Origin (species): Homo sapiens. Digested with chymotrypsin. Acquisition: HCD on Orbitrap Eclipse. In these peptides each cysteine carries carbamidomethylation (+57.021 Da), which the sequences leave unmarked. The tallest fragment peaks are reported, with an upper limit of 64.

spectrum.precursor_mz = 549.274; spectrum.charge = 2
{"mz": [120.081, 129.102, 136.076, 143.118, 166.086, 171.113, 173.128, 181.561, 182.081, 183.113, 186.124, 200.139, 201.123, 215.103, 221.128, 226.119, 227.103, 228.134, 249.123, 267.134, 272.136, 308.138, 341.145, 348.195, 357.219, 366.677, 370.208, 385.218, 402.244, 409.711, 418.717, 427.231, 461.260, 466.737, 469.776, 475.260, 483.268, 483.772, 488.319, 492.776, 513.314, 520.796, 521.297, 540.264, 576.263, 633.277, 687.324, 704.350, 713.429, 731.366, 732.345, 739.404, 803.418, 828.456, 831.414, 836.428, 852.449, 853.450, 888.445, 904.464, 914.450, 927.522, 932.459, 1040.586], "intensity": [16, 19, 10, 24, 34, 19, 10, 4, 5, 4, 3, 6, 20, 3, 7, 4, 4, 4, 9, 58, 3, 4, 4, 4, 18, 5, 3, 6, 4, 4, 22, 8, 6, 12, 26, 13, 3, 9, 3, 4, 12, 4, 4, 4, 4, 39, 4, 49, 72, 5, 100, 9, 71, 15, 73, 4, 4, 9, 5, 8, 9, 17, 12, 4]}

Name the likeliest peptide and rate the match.
RCGTTGVVTF, probability 99%

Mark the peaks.
120.08 is imm F | 166.09 is y1 | 249.12 is y2-18 | 267.13 is y2 | 308.14 is b6-18^2 | 348.20 is y3-18 | 366.68 is b7^2 | 466.74 is b9^2 | 540.26 is p-18^2 | 633.28 is b6 | 704.35 is a7 | 732.35 is b7 | 803.42 is a8 | 831.41 is b8 | 904.46 is a9 | 914.45 is b9-18 | 932.46 is b9

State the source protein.
Protein phosphatase 1E (PPM1E, Q8WY54), residues 327 to 336.

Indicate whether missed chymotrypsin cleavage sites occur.
Count: 0.

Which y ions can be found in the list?
y1 and y2.

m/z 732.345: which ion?
At m/z 732.345: b7, corresponding to the first 7 residues (RCGTTGV), charge 1+.